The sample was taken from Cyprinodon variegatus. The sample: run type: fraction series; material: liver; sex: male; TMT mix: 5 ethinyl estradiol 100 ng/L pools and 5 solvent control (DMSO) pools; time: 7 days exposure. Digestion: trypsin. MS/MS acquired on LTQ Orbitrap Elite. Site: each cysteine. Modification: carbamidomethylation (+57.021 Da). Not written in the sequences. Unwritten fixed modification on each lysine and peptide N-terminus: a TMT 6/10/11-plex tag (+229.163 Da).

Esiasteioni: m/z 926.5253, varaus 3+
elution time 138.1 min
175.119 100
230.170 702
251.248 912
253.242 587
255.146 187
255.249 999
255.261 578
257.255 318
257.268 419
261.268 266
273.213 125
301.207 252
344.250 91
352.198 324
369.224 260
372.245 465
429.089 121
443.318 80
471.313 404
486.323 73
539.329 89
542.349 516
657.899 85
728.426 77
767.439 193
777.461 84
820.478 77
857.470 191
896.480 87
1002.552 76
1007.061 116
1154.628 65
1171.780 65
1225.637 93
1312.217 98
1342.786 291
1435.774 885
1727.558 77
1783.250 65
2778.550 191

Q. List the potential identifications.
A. AAVAWEAGKPLSIEEVEVAPPR (confidence 0.99)

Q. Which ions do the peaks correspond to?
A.
ion	m/z
y1	175.119
whole tag	230.170
y2-NH3	255.146
a1	273.213
b1	301.207
a2	344.250
y3-NH3	352.198
y3	369.224
b2	372.245
a3	443.318
b3	471.313
AGK internal	486.323
y5	539.329
b4	542.349
b5	728.426
y7	767.439
b12^2	820.478
b6	857.470
y8	896.480
y11	1225.637
b9	1342.786
y13	1435.774